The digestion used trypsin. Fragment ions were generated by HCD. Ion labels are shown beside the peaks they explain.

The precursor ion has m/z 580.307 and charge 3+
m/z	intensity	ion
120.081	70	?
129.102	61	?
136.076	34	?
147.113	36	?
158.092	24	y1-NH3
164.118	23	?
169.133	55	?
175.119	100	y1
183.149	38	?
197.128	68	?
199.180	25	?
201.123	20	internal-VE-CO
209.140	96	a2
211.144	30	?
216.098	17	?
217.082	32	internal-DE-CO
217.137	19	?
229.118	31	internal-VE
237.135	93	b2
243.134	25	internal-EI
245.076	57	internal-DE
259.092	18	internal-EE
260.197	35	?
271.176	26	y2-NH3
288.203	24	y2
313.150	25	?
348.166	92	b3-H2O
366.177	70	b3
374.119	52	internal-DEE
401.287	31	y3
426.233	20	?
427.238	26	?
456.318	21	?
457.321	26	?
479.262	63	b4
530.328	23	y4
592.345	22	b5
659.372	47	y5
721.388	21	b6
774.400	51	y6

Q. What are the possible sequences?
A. HVEIIEMIDEELIR
Confidence in the match: 99%